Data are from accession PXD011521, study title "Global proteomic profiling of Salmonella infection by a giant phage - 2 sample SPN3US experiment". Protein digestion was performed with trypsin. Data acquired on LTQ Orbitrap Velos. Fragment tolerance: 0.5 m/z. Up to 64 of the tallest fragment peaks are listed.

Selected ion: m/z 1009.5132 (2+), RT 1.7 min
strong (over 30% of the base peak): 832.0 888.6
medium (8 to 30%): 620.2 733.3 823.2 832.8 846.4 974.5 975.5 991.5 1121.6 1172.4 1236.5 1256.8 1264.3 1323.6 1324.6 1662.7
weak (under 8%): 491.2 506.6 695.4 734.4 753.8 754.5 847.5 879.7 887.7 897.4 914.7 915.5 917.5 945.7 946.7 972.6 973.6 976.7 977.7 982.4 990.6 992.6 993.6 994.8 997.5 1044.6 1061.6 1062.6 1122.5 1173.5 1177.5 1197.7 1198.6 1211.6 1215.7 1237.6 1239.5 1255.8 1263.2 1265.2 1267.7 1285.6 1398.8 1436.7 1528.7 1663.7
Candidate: LELPQ(deam)LSDFGALLEEQSK (confident)
Modified residues: deamidation on Q5 | Calculated monoisotopic mass: 2017.0256 Da | Precursor mass error: -6.8 ppm | Bond coverage: 12 of 17 | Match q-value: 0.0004 | Residues the ladder does not order: L1-E2, P4-Q5, E15-K18
Fragment matches: 491.2 (y(4)+), 620.2 (y(5)+), 733.3 (y(6)+), 846.4 (y(7)+), 917.5 (y(8)+), 974.5 (y(9)+), 1121.6 (y(10)+), 1236.5 (y(11)+), 1323.6 (y(12)+), 1436.7 (y(13)+), 1662.7 (y(15)+), 832.0 (y(15)++), 888.6 (y(16)++), 695.4 (b(6)+), 897.4 (b(8)+), 1044.6 (b(9)+), 1285.6 (b(12)+), 1398.8 (b(13)+), 1267.7 (b(12)-H2O+), 754.5 (a(7)+), 734.4 (y(6)+ 13C), 847.5 (y(7)+ 13C), 975.5 (y(9)+ 13C), 1122.5 (y(10)+ 13C), 1237.6 (y(11)+ 13C), 1324.6 (y(12)+ 13C), 1663.7 (y(15)+ 13C)